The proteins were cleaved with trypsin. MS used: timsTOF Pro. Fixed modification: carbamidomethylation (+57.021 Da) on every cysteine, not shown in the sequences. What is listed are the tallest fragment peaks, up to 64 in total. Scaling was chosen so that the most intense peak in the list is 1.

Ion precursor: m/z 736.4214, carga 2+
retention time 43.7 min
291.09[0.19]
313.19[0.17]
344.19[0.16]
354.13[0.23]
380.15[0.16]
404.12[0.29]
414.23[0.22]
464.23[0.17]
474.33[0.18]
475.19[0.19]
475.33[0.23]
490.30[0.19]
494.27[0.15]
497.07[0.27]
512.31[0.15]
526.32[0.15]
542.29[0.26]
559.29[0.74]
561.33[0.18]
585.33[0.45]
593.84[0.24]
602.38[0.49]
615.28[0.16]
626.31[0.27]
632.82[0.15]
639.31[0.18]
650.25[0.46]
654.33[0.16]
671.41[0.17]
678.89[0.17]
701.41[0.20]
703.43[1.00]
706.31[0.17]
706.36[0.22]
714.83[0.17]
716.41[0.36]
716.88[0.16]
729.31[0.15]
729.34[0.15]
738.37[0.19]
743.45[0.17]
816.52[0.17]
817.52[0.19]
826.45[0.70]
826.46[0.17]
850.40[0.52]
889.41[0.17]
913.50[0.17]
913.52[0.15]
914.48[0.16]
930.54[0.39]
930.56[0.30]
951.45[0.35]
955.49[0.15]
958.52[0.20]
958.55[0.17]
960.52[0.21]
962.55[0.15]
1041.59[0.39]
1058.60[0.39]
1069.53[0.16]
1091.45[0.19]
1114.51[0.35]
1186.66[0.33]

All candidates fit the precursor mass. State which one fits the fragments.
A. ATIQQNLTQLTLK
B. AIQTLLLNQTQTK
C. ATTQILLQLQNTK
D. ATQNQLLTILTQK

A, that is, ATIQQNLTQLTLK. Matched fragment ions of the b and y series: 10 for A, 3 for B, 0 for C and 3 for D.

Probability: 99%
Annotation: {"414.23": "b4", "474.33": "y4", "542.29": "b5", "585.33": "y10-NH3²⁺", "593.84": "y10²⁺", "602.38": "y5", "639.31": "b6-NH3", "703.43": "y6", "816.52": "y7", "913.52": "y8-NH3", "930.56": "y8", "1041.59": "y9-NH3", "1058.60": "y9", "1186.66": "y10"}